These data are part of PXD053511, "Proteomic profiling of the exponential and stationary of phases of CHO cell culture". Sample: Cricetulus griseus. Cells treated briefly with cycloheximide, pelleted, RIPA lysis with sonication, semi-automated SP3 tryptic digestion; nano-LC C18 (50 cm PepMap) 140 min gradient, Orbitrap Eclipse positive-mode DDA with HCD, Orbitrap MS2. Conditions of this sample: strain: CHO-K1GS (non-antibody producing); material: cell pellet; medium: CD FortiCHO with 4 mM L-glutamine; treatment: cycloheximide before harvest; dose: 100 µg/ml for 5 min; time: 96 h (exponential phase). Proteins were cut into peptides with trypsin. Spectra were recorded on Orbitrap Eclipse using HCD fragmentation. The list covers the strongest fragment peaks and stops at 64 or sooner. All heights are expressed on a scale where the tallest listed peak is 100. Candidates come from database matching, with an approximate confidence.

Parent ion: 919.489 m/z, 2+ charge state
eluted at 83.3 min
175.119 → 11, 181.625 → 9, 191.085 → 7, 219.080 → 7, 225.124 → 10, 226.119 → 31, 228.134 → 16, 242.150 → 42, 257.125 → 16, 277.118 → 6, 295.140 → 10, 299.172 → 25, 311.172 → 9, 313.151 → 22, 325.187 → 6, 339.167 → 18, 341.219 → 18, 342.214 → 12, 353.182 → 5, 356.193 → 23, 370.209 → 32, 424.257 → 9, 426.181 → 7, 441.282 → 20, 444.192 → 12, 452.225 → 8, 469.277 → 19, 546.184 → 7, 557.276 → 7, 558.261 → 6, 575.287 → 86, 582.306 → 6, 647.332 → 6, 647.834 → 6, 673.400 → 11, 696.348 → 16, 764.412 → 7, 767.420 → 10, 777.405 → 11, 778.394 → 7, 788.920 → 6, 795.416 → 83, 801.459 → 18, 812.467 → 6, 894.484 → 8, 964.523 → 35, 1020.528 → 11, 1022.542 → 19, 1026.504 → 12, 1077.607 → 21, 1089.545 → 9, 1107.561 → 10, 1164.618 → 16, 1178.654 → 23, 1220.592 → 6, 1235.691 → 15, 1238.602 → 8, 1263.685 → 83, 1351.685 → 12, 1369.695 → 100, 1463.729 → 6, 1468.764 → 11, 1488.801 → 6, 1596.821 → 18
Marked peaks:
575.287: y5
1026.504: y9
1369.695: y12
1468.764: y13
1596.821: y15
242.150: b2
299.172: b3
370.209: b4
469.277: b5
812.467: b8
1164.618: b11
1263.685: b12
1488.801: b14
557.276: y5-H2O
558.261: y5-NH3
1107.561: y10-H2O
1351.685: y12-H2O
225.124: b2-NH3
353.182: b4-NH3
342.214: a4
441.282: a5
1235.691: a12
191.085: internal-SM-CO
219.080: internal-SM
226.119: internal-PQ
228.134: internal-GAV
257.125: internal-QGA
295.140: internal-PQS-H2O
311.172: internal-NVP
313.151: internal-PQS
325.187: internal-VPQ
356.193: internal-QGAV
444.192: internal-PQSM
452.225: internal-VHTN
582.306: internal-PFVHT
696.348: internal-PFVHTN
Peptide: LQGAVPFVHTNVPQSML (99%)
Chemical formula: C83H132N22O23S; Intensity explained: 65%; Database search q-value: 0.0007; Observed mass: 1836.963 Da; Peptide ends: one end was not made by the enzyme